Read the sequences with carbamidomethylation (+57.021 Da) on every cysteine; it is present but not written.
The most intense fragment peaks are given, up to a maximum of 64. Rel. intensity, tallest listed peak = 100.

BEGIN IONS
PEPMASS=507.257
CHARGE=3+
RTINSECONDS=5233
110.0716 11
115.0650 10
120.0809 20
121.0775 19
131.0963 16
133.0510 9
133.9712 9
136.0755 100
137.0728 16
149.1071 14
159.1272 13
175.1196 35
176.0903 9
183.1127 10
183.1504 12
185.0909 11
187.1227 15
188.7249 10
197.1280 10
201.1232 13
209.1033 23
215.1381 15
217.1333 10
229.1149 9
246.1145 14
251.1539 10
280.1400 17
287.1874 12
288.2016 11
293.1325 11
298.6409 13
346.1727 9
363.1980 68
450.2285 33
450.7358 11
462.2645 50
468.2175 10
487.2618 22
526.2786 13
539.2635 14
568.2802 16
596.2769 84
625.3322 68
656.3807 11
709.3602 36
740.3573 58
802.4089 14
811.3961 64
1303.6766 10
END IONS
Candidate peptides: {"AHASTAGIADYVTSR": 0.99}
Intensity explained: 63%
Bond coverage: 11 of 14
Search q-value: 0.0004
Peak identities: y1 (175.12) | y3 (363.20) | y4 (462.26) | y5 (625.33) | y6 (740.36) | y7 (811.40) | b2 (209.10) | b3 (280.14) | b5 (468.22) | b6 (539.26) | b7 (596.28) | b7^2 (298.64) | b8 (709.36) | y3-NH3 (346.17) | y11-H2O^2 (568.28) | internal VT-H2O (183.11) | internal VT (201.12) | Imm-H (110.07) | Imm-Y (136.08)

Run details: The origin of the sample is Physcomitrium patens. Conditions of this sample: material: protonema; treatment: low light; mixed genotypes: wild type background (plastid roGFP2 sensor line) and gr1 knockout. Peptides were produced with trypsin as the protease. Instrument and fragmentation method: Q Exactive, HCD.